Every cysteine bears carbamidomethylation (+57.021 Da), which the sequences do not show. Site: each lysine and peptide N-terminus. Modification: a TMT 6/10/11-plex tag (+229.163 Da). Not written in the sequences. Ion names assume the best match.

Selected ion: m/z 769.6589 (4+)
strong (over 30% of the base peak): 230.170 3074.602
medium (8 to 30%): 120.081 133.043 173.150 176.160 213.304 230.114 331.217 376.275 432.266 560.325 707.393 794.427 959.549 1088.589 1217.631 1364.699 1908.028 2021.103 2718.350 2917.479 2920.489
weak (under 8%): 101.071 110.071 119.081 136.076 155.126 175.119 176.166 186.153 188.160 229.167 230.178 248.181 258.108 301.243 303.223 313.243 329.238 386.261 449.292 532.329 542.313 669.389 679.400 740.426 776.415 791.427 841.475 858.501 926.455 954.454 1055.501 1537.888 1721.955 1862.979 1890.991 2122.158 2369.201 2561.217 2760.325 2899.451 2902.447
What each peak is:
376.275	y1
858.501	y6
959.549	y7
1088.589	y8
1217.631	y9
1364.699	y10
1721.955	y11
1908.028	y13
2021.103	y14
2122.158	y15
2369.201	y17
331.217	b1
432.266	b2
560.325	b3
707.393	b4
794.427	b5
954.454	b6
1055.501	b7
669.389	y4-NH3
740.426	y5-NH3
841.475	y6-NH3
1890.991	y13-NH3
542.313	b3-H2O
776.415	b5-H2O
303.223	a1
532.329	a3
679.400	a4
926.455	a6
230.114	internal-TQ
101.071	Imm-Q
120.081	Imm-F
133.043	Imm-C(cam)
230.170	cleaved tag
Peptide matches:
1. TTQFSCTLGEKFEETTAD(-h2o)GRK - probable
Share of listed intensity explained: 64%
Bond coverage: 15 of 20
Measured neutral mass: 3074.606 Da
Order taken from the database: G9-E10, T16-R20

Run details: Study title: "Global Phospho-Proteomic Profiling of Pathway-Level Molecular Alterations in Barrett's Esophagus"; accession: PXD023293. Sample source (organism): Homo sapiens. Sample details: material: esophageal biopsy; multiplexed: Barrett's esophagus, paired adjacent normal and non-Barrett's control biopsies. Cleavage enzyme: trypsin. The peptides were measured on Q Exactive HF-X. The peak lists were processed by MaxQuant, which moves fragments of known charge to their 1+ m/z.